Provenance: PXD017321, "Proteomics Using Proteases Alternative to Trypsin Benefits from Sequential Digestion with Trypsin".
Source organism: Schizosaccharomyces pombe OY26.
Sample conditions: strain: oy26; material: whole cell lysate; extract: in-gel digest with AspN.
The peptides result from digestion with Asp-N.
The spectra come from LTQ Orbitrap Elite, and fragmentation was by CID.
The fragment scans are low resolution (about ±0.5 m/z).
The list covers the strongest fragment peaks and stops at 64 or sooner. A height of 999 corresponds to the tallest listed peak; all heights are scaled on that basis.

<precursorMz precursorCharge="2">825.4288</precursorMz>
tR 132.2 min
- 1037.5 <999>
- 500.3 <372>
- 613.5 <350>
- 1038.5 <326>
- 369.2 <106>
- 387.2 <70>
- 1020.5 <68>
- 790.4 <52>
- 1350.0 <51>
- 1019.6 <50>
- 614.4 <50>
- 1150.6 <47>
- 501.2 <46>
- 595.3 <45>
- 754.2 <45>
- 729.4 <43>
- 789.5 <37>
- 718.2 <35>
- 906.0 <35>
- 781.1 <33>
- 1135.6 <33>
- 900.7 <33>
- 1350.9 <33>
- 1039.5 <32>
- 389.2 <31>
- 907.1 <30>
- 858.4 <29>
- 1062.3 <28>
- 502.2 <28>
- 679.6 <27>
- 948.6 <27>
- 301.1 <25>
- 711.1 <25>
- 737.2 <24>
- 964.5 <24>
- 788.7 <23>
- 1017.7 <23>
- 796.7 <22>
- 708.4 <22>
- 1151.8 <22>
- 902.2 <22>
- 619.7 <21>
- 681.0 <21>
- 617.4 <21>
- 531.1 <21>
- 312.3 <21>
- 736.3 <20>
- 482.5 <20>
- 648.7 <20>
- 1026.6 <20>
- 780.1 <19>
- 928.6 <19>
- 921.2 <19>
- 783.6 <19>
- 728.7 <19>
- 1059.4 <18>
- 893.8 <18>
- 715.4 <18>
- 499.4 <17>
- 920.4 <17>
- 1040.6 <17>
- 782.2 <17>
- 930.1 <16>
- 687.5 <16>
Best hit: (ac)-SLSGLLPPNLGGNSPNA
Match confidence: strong
Also possible: none found
Molecular formula: C71H116N20O25
Theoretical neutral mass: 1648.8420 Da
Error: +0.6 ppm
Intensity explained: 70%
Backbone bonds with an ion: 5 of 16
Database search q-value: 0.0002
Protein's organism: Schizosaccharomyces pombe
Measured neutral mass: 1648.843 Da
Stretches of unproven order: S1-G4, P7-N9, L10-S14, P15-A17
Labelled peaks:
- 301.1: y3
- 312.3: b3-H2O
- 369.2: b4-H2O
- 387.2: b4
- 500.3: b5
- 501.2: b5 13C
- 595.3: b6-H2O
- 613.5: b6
- 614.4: b6 13C
- 729.4: y8
- 789.5: b8-H2O
- 1017.7: b10-NH3
- 1019.6: y11-H2O
- 1020.5: y11-NH3
- 1037.5: y11
- 1038.5: y11 13C
- 1150.6: y12
- 1151.8: y12 13C